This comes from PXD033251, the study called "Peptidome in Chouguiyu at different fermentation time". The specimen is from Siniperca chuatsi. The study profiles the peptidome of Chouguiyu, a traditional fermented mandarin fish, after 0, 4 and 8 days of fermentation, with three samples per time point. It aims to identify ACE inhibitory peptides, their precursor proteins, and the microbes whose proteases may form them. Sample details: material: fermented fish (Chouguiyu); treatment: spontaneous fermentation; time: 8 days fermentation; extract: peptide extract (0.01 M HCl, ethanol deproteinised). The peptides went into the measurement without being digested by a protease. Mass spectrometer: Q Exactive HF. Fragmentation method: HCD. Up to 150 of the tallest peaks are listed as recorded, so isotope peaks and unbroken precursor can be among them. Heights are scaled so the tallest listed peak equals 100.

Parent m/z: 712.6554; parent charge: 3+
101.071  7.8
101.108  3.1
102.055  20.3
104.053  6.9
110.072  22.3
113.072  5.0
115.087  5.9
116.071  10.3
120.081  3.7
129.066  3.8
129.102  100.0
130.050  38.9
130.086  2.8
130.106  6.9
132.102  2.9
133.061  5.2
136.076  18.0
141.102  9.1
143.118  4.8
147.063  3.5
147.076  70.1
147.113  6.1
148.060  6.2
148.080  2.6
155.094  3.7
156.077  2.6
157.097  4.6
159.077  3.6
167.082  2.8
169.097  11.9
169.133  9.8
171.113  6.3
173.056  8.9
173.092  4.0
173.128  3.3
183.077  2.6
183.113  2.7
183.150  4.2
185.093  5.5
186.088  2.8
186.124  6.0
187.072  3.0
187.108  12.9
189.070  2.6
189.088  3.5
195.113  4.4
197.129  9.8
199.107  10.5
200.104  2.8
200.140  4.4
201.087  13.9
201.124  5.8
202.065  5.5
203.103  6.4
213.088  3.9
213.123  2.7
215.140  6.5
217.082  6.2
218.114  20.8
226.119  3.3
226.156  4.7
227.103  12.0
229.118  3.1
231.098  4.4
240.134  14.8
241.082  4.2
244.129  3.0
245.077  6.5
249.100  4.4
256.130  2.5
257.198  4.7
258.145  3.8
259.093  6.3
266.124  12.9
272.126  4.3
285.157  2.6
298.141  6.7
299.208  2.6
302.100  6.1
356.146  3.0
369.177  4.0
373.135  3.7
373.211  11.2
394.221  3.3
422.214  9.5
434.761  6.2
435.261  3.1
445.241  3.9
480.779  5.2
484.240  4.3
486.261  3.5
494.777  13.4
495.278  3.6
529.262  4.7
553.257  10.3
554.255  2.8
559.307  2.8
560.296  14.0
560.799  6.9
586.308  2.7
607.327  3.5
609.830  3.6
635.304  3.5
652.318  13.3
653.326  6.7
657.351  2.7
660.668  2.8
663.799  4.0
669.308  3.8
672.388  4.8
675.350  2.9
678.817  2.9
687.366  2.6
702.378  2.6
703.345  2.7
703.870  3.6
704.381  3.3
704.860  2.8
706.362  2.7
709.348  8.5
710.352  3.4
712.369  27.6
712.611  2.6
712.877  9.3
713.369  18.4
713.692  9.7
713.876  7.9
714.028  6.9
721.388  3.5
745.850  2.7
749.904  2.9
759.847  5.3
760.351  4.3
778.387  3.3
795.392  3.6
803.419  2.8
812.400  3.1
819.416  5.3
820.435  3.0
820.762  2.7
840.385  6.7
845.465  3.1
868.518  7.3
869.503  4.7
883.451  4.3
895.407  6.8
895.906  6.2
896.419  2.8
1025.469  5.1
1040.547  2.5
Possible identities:
1. HQGVMVGMGQKDSYVGDEAQ: 99%
PTMs: none
Chemical formula: C88H138N26O32S2
Theoretical neutral mass: 2134.9412 Da
Precursor mass error: +1.5 ppm
Cleavages seen: 11 of 19
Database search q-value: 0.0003
Precursor neutral mass: 2134.944 Da
Residues the ladder does not order: H1-Q2, G3-V4, G9-Q10, K11-Y14, V15-D17
Ions assigned: 101.07 -> Q immonium; 101.11 -> K immonium; 102.06 -> E immonium; 104.05 -> M immonium; 110.07 -> H immonium; 129.07 -> y1-18; 130.05 -> y1-17; 136.08 -> Y immonium; 147.08 -> y1; 148.08 -> y1 isotope; 200.10 -> y2-18; 201.09 -> y2-17; 218.11 -> y2; 249.10 -> b2-17; 266.12 -> b2; 272.13 -> internal VGD; 285.16 -> internal QGV; 302.10 -> internal GDE; 373.14 -> internal GDEA; 394.22 -> a4; 422.21 -> b4; 553.26 -> b5; 554.26 -> b5 isotope; 635.30 -> b6-17; 652.32 -> b6; 653.33 -> b6 isotope; 669.31 -> b13-18(2+); 709.35 -> b7; 710.35 -> b7 isotope; 759.85 -> b14(2+); 760.35 -> b14(2+) isotope; 840.39 -> b8; 895.41 -> b17(2+); 895.91 -> b17(2+) isotope; 1025.47 -> b10